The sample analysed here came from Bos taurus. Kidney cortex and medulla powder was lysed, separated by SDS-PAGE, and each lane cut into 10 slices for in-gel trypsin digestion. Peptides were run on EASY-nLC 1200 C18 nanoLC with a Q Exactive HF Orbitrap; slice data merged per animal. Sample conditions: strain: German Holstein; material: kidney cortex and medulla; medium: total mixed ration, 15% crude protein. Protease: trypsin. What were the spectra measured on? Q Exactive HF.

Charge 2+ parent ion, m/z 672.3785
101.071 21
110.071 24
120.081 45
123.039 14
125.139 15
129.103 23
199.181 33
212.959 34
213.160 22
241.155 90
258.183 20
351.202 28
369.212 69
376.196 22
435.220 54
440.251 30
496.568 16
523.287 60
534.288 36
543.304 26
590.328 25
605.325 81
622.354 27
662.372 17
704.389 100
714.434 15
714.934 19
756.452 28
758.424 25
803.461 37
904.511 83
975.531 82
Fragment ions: 435.220 = y(5); 534.288 = y(6) +V; 605.325 = y(7) +A; 704.389 = y(8) +V; 803.461 = y(9) +V; 904.511 = y(10) +T; 241.155 = b(2) +(fo)-VL; 369.212 = b(3) +Q; 440.251 = b(4) +A; 129.103 = y(1)-H2O; 543.304 = y(12)-H2O++; 351.202 = b(3)-H2O; 523.287 = b(5)-H2O; 622.354 = b(6)-H2O; 213.160 = a(2); 101.071 = Imm-Q
Top candidate: (fo)-VLQATVVAVGSGSK 85%
Modified residues: formylation on the N-terminus
Chemical formula: C58H102N16O20
Backbone bonds with an ion: 8 of 13
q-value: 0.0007
Protein: 10 kDa heat shock protein, mitochondrial (HSPE1, P61603)
Order not shown by the fragments: V1-L2, G10-K14